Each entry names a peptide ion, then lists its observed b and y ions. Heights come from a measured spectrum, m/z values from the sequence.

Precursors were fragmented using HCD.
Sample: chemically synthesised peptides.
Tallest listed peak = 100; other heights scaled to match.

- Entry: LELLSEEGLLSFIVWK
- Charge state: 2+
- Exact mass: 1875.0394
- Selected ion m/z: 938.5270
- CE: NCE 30
M/Z        height     Annotation
================================
147.113    12         y1+
243.134    100        b2+
333.192    34         y2+
356.218    64         b3+
432.261    33         y3+
469.302    4          b4+
545.345    15         y4+
692.413    9          y5+
779.445    25         y6+
871.441    4          b8+
892.529    17         y7+
1062.635   24         y9+
1191.677   16         y10+
1320.720   14         y11+
1407.752   34         y12+
1520.836   4          y13+

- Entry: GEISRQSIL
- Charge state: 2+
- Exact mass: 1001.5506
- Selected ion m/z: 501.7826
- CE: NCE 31
M/Z        height     Annotation
================================
132.102    45         y1+
187.071    44         b2+
245.186    9          y2+
300.155    7          b3+
379.693    12         b7++
543.289    10         b5+
616.378    11         y5+
671.347    15         b6+
703.410    82         y6+
758.379    100        b7+
816.494    62         y7+
871.463    52         b8+

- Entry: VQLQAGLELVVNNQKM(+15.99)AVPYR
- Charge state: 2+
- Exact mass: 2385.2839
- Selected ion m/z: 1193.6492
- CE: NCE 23
M/Z        height     Annotation
================================
175.119    10         y1+
228.134    7          b2+
435.235    100        y3+
534.303    7          y4+
710.420    7          b7+
752.376    7          y6+
839.462    13         b8+
923.996    14         y16++
952.546    15         b9+
1023.544   14         y18++
1051.615   24         b10+
1080.086   19         y19++
1122.572   14         y9+
1236.615   23         y10+
1335.684   26         y11+
1434.752   17         y12+
1547.836   14         y13+
1676.879   11         y14+
1846.984   10         y16+
1952.063   28         b18+

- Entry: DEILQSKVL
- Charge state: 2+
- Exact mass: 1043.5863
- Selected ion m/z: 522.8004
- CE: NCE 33
M/Z        height     Annotation
================================
132.102    15         y1+
231.170    8          y2+
245.077    100        b2+
358.161    44         b3+
359.265    11         y3+
446.297    18         y4+
471.245    10         b4+
574.356    17         y5+
687.440    28         y6+
800.524    12         y7+
913.499    11         b8+

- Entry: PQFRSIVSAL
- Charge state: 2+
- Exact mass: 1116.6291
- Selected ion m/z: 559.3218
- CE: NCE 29
M/Z        height     Annotation
================================
132.102    64         y1+
203.139    65         y2+
226.119    46         b2+
290.171    45         y3+
308.664    7          b5++
365.206    33         b6++
389.239    10         y4+
414.740    79         b7++
458.256    100        b8++
493.775    63         b9++
529.288    9          b4+
616.320    8          b5+
729.404    44         b6+
745.457    5          y7+
828.473    86         b7+
892.525    48         y8+
915.505    50         b8+
986.542    53         b9+
1020.584   16         y9+

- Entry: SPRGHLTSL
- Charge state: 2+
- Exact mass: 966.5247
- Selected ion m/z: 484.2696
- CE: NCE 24
M/Z        height     Annotation
================================
132.102    2          y1+
219.134    28         y2+
268.140    2          b5++
320.182    20         y3+
324.682    15         b6++
341.193    2          b3+
375.206    100        b7++
418.722    62         b8++
433.266    4          y4+
440.754    3          y8++
535.274    25         b5+
648.358    47         b6+
749.405    20         b7+
783.447    2          y7+
836.437    2          b8+

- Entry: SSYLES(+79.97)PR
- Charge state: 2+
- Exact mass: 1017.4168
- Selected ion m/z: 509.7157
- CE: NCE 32
M/Z        height     Annotation
================================
175.071    29         b2+
175.119    39         y1+
272.172    100        y2+
338.135    13         b3+
422.684    7          y6++
439.170    19         y3+
568.213    25         y4+
681.297    72         y5+
844.360    20         y6+

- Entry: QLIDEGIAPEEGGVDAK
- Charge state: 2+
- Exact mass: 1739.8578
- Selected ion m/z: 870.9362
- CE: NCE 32
M/Z        height     Annotation
================================
147.113    23         y1+
218.150    14         y2+
242.150    35         b2+
333.177    12         y3+
355.234    18         b3+
432.245    5          y4+
451.217    4          y9++
470.261    5          b4+
489.267    8          y5+
546.288    23         y6+
599.304    4          b5+
656.325    7          b6+
675.331    18         y7+
804.373    4          y8+
901.426    100        y9+
972.463    69         y10+
1085.547   12         y11+
1142.569   33         y12+
1271.611   11         y13+
1386.638   18         y14+
1499.722   11         y15+

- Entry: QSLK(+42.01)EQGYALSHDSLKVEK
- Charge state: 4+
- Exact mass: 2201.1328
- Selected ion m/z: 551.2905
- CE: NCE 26
M/Z        height     Annotation
================================
147.113    7          y1+
216.098    2          b2+
250.147    1          b4++
276.155    1          y2+
314.669    7          b5++
329.182    6          b3+
352.221    2          y6++
375.224    5          y3+
378.698    7          b6++
385.884    2          y10+++
407.209    7          b7++
409.563    10         y11+++
463.917    8          y12+++
478.264    8          y8++
482.924    6          y13+++
488.740    2          b8++
499.287    12         b4+
521.780    28         y9++
525.611    5          y14+++
568.625    2          y15+++
578.322    40         y10++
613.841    100        y11++
625.327    14         y16+++
628.330    10         b5+
663.021    4          y17+++
695.372    35         y12++
723.883    89         y13++
787.912    11         y14++
813.410    12         b7+
818.462    5          y7+
852.434    6          y15++
955.521    2          y8+
1042.553   2          y9+